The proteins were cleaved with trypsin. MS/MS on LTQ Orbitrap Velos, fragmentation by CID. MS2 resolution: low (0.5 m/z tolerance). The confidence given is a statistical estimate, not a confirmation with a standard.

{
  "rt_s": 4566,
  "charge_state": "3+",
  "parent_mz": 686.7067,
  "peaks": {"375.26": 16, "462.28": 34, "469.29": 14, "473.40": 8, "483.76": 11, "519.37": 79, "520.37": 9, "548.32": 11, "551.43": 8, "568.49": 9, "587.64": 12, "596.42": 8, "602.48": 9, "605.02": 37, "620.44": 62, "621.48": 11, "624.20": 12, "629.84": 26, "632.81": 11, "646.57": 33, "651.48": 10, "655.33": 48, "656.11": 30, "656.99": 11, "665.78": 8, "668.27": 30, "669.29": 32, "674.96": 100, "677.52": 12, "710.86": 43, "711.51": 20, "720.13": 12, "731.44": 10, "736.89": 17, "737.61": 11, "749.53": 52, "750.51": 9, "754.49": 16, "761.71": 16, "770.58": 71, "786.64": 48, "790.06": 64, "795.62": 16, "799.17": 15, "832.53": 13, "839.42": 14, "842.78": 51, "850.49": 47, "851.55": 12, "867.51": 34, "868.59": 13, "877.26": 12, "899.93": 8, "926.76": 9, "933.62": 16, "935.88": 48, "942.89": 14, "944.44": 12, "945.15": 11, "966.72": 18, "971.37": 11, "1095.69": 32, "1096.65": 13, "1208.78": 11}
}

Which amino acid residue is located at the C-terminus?
It is arginine (R).

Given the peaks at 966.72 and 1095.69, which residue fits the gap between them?
A gap of 128.97 fits glutamate (E), residue mass 129.04.

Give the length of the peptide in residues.
It contains 20 residues.

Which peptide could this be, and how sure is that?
{"VAANLVDAIVELTETGSSLR": "very high"}

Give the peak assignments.
375.26 (y3), 462.28 (y4), 469.29 (b5), 483.76 (b10^2), 519.37 (y5), 520.37 (y5 isotope), 548.32 (b11^2), 551.43 (b6-NH3), 568.49 (b6), 602.48 (y6-H2O), 605.02 (b12^2), 620.44 (y6), 621.48 (y6 isotope), 646.57 (b13-H2O^2), 655.33 (b13^2), 710.86 (b14-H2O^2), 720.13 (b14^2), 731.44 (y7-H2O), 749.53 (y7), 750.51 (y7 isotope), 754.49 (b8), 761.71 (b15-H2O^2), 770.58 (b15^2), 790.06 (b16-H2O^2), 795.62 (y15^2), 799.17 (b16^2), 832.53 (y8-H2O), 842.78 (b17^2), 850.49 (y8), 851.55 (y8 isotope), 867.51 (b9), 868.59 (b9 isotope), 877.26 (b18-H2O^2), 933.62 (b19-H2O^2), 942.89 (b19^2), 944.44 (y18^2), 966.72 (b10), 1095.69 (b11), 1096.65 (b11 isotope), 1208.78 (b12)